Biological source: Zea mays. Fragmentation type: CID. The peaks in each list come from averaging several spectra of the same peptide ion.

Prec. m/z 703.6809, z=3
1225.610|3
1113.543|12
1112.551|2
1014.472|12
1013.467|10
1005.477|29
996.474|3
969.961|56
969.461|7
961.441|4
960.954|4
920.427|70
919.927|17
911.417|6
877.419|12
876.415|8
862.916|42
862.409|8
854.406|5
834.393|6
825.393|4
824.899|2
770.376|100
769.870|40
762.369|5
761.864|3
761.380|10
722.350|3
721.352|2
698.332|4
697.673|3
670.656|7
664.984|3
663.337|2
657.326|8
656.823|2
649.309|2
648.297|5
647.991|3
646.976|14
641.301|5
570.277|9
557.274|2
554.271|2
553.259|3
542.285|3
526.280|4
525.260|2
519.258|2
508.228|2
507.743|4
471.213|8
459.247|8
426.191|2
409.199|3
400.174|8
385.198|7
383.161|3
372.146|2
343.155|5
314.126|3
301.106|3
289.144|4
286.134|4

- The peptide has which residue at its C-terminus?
  R, that is, arginine.

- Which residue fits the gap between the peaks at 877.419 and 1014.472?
  Taking the difference yields 137.053, in agreement with histidine (H), residue mass 137.059.

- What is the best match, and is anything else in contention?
  VAVDGQPESIVHDIEN[Deamidated]MVR
Posterior probability: 99%
Other possibilities: none found

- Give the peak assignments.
  * 770.376 = y13^2+
* 920.427 = y16^2+
* 969.961 = y17^2+
* 862.916 = y15^2+
* 1005.477 = y18^2+
* 646.976 = y17^3+
* 1014.472 = y8
* 877.419 = y7
* 1113.543 = y9
* 761.380 = y13-H2O^2+
* 570.277 = b6
* 657.326 = y11^2+
* 385.198 = b4
* 670.656 = y18^3+
* 834.393 = y14^2+
* 911.417 = y16-H2O^2+
* 343.155 = AVDG internal
* 854.406 = y15-NH3^2+
* 762.369 = y6
* 286.134 = AVD internal
* 825.393 = y14-H2O^2+
* 961.441 = y17-NH3^2+
* 960.954 = y17-H2O^2+
* 507.743 = y8^2+
* 526.280 = PESIV internal
* 722.350 = b14-NH3^2+
* 697.673 = parent-H2O^3+
* 542.285 = a6
* 996.474 = b10
* 553.259 = b6-NH3
* 761.864 = y13-NH3^2+
* 663.337 = PESIVH internal
* 557.274 = y9^2+
* 649.309 = y5
* 554.271 = b6-NH3 isotope